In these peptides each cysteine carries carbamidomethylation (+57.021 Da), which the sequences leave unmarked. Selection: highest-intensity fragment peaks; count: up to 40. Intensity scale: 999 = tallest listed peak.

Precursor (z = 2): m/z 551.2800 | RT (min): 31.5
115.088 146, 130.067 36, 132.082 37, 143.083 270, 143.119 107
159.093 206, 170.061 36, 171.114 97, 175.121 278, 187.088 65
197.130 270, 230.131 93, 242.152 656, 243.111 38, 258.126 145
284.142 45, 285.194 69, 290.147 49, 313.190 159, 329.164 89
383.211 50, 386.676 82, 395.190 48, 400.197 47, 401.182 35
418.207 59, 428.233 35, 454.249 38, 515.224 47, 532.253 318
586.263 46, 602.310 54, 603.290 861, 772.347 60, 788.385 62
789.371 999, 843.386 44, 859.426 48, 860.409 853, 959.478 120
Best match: AAVAWANQN[Deamidated]R, firm, 98%
Calculated monoisotopic mass: 1100.5363 Da | Protein's organism: Homo sapiens | Stretches of unproven order: none
Marked peaks: [(175.121, "y1 +R"), (290.147, "y2 +N[Deamidated]"), (418.207, "y3 +Q"), (532.253, "y4 +N"), (603.290, "y5 +A"), (789.371, "y6 +W"), (395.190, "y6(2+)"), (860.409, "y7 +A"), (959.478, "y8 +V"), (143.083, "b2 +AA"), (242.152, "b3 +V"), (313.190, "b4 +A"), (400.197, "y3-18"), (401.182, "y3-17"), (515.224, "y4-17"), (586.263, "y5-17"), (772.347, "y6-17"), (386.676, "y6-17(2+)"), (843.386, "y7-17"), (115.088, "a2"), (285.194, "a4"), (143.119, "internal AV-28"), (171.114, "internal AV"), (230.131, "internal AW-28"), (243.111, "internal NQ"), (258.126, "internal AW"), (329.164, "internal AWA"), (428.233, "internal AVAW"), (159.093, "immonium W")]

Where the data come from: Biological source: Homo sapiens. Enzyme used for proteolysis: trypsin. The method of fragmentation was HCD.